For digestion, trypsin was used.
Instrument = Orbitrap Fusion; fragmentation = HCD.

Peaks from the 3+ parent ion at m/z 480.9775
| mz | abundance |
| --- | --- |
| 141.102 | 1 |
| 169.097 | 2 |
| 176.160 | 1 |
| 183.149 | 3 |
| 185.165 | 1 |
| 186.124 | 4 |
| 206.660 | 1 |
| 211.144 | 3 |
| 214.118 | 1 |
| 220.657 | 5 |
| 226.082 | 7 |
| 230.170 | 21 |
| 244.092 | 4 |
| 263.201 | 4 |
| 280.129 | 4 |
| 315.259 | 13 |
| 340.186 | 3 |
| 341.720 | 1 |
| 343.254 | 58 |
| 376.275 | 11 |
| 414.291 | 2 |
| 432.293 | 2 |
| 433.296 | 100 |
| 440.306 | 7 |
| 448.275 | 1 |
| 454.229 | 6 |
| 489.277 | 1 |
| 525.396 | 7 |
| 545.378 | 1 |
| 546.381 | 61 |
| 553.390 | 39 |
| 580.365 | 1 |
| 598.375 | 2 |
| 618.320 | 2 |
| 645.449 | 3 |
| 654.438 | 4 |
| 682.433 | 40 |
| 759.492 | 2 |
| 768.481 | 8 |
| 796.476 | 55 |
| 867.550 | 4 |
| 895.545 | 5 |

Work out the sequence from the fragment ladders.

Converting the precursor at m/z 480.9775 (3+) to neutral mass gives 1439.911 Da.

y series (read from the C-terminus; start 19.018, water plus a proton):
y1 376.275: +357.257 = K(+229.16)
y2 433.296: +57.021 = G
y3 546.381: +113.085 = L/I
y4 645.449: +99.068 = V
y5 759.492: +114.043 = N
Between the last y ion and the whole peptide (MH+): 681.43 = an open gap

We read the b series from the N-terminus, starting from a proton (1.007):
b1 343.254: +342.247 = L/I with the terminal +229.16
b2 440.306: +97.052 = P
b3 553.390: +113.084 = L/I
b4 682.433: +129.043 = E
b5 796.476: +114.043 = N
b6 895.545: +99.069 = V
Final b -> MH+ less water: 527.36 = an open gap

The match is the peptide (tmt)-IPIENVLGK(tmt). Its calculated mass is 1439.912 Da. The ladders do not distinguish L from I.

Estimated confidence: 99%
Matched peaks: y1 = 376.275, y2 = 433.296, y3 = 546.381, y4 = 645.449, y5 = 759.492, b1 = 343.254, b2 = 440.306, b3 = 553.390, b4 = 682.433, b5 = 796.476, b6 = 895.545, a1 = 315.259, a3 = 525.396, a4 = 654.438, a5 = 768.481, a6 = 867.550, int. PI-CO = 183.149, int. NV-CO = 186.124, int. PI = 211.144, int. NV = 214.118, int. EN-H2O = 226.082, int. EN = 244.092, int. PIE = 340.186, int. PIEN = 454.229, tag ion = 230.170